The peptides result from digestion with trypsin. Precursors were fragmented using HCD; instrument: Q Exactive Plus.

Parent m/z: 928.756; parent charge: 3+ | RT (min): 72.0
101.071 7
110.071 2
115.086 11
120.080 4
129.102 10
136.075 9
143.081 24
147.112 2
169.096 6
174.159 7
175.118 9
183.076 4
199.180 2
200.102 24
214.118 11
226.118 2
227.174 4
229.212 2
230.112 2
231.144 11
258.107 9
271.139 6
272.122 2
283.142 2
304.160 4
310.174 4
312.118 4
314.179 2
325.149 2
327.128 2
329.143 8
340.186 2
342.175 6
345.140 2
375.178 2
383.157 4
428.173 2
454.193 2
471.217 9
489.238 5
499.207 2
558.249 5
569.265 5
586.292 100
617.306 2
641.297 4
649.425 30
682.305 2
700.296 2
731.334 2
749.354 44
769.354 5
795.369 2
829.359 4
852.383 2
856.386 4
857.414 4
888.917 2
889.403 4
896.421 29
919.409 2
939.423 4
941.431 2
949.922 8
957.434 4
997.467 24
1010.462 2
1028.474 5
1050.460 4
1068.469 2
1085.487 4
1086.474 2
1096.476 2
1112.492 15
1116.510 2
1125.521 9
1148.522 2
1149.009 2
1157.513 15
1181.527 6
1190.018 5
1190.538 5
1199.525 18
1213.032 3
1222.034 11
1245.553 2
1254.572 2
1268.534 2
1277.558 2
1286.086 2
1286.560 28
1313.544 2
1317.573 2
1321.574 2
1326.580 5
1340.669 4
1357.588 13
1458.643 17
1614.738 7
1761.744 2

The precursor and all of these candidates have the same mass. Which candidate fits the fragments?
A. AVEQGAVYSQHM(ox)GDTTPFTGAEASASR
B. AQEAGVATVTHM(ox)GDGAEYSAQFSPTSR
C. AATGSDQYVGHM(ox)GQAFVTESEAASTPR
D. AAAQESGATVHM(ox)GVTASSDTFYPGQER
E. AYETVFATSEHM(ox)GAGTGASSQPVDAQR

Chosen: D (AAAQESGATVHM(ox)GVTASSDTFYPGQER).

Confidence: high
Fragment matches: 175.118 [y1], 304.160 [y2], 489.238 [y4], 586.292 [y5], 749.354 [y6], 375.178 [y6²⁺], 896.421 [y7], 997.467 [y8], 1112.492 [y9], 1199.525 [y10], 1286.560 [y11], 1357.588 [y12], 1458.643 [y13], 1614.738 [y15], 949.922 [y17²⁺], 1085.487 [y20²⁺], 1157.513 [y22²⁺], 1222.034 [y23²⁺], 1321.574 [y25²⁺], 143.081 [b2], 214.118 [b3], 342.175 [b4], 471.217 [b5], 558.249 [b6], 569.265 [y5-NH3], 1181.527 [y10-H2O], 1125.521 [y22-CH4SO²⁺], 1149.009 [y22-NH3²⁺], 1213.032 [y23-H2O²⁺], 1277.558 [y24-NH3²⁺], 325.149 [b4-NH3], 454.193 [b5-NH3], 115.086 [a2], 314.179 [a4], 200.102 [int AQ], 230.112 [int GAT], 258.107 [int QE], 271.139 [int AAQ], 327.128 [int QES-H2O], 329.143 [int AQE], 345.140 [int QES], 101.071 [imm(Q)], 110.071 [imm(H)], 120.080 [imm(F)], 136.075 [imm(Y)]